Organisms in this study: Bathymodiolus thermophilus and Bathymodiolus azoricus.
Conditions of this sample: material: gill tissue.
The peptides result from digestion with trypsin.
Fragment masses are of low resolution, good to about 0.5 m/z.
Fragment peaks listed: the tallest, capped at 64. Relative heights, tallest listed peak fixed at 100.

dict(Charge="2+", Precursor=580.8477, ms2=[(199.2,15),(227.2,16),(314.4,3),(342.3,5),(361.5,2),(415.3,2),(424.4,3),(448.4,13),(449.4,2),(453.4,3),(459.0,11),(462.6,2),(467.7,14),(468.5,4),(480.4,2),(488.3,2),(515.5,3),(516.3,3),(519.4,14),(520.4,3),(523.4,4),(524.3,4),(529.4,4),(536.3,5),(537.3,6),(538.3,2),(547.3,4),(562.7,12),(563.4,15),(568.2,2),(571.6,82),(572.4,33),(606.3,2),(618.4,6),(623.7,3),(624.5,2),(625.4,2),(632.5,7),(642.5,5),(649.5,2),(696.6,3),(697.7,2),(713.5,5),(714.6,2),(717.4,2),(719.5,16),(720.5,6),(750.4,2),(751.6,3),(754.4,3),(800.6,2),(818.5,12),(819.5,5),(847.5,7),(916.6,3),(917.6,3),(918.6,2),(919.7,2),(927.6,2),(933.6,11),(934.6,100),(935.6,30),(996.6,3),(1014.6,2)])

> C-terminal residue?
That is lysine (K).

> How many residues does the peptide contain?
Peptide length = 11 residues.

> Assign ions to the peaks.
361.5 [y3+], 448.4 [y4+], 519.4 [y5+], 632.5 [y6+], 719.5 [y7+], 847.5 [y8+], 934.6 [y9+], 467.7 [y9++], 227.2 [b2+], 314.4 [b3+], 529.4 [b5+], 642.5 [b6+], 713.5 [b7+], 800.6 [b8+], 1014.6 [b10+], 916.6 [y9-H2O+], 459.0 [y9-H2O++], 996.6 [b10-H2O+], 199.2 [a2+], 571.6 [precursor-H2O++], 449.4 [y4+ 13C], 520.4 [y5+ 13C], 714.6 [b7+ 13C], 720.5 [y7+ 13C], 935.6 [y9+ 13C]

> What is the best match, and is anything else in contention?
LISQSLASTIK
P(correct): 99%

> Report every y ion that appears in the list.
y3, y4, y5, y6, y7, y8 and y9.

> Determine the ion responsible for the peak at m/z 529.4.
Ion b5+ is the peak at m/z 529.4: the first 5 residues (LISQS), charge 1+.